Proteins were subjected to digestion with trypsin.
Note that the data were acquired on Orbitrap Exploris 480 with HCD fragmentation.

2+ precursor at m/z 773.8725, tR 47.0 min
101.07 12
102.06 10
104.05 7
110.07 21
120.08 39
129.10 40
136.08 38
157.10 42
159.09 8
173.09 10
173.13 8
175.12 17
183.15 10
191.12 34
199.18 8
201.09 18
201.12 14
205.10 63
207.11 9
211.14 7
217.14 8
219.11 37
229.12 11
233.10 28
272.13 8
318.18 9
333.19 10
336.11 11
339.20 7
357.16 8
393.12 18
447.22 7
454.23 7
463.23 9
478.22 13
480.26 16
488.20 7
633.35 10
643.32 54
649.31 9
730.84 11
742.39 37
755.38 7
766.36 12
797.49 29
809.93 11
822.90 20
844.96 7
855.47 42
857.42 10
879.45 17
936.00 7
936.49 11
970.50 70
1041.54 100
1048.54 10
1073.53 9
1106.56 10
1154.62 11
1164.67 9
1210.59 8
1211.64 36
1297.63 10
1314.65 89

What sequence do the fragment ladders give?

Precursor neutral mass is 1545.730 Da (m/z 773.8725, charge state 2+).

y ladder, read from the C-terminal end, beginning with water plus a proton (19.018):
y1 175.12: +156.10 = R
y3 333.19: +158.07 = a gap that may be A + S, or G + T (this step gives no order)
y4 480.26: +147.07 = F
y5 643.32: +163.06 = Y
y6 742.39: +99.07 = V
y7 855.47: +113.08 = L/I
y8 970.50: +115.03 = D
y9 1041.54: +71.04 = A
y10 1154.62: +113.08 = L/I
y11 1211.64: +57.02 = G
y12 1314.65: +103.01 = C
Final y -> MH+: 232.09 = a gap that may be M + T (this step gives no order)

b series, reading in from the N-terminus, initial value a proton (1.007):
b2 233.10: +232.09 = a gap that may be M + T (this step gives no order)
b3 336.11: +103.01 = C
b4 393.12: +57.01 = G

Partial sequence: [232.09 Da]CGLADLVYF[158.07 Da]R. I and L are not distinguished.

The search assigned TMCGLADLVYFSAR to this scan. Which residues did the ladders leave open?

232.09: TM, 232.088 by calculation
158.07: SA, 158.069 by calculation
Total: 1545.732 Da calculated, 1545.730 Da from the precursor.

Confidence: 99%
Assignments: imm. M (104.05), imm. F (120.08), imm. Y (136.08), y1 (175.12), int(DL-CO) (201.12), a2 (205.10), int(DL) (229.12), b2 (233.10), y3 (333.19), b3 (336.11), b4 (393.12), y4-NH3 (463.23), y4 (480.26), b5-H2O (488.20), y5 (643.32), y12-NH3^2+ (649.31), y6 (742.39), y7 (855.47), y8 (970.50), y9 (1041.54), y10 (1154.62), y11 (1211.64), y12-NH3 (1297.63), y12 (1314.65)
Probable second peptide in the scan: AFVEAEAYDGPALIIAYSHCISHGINMAK [z=4] - b2 (219.11), b3 (318.18), b4 (447.22), y8 (857.42), y10 (1073.53), y11 (1210.59)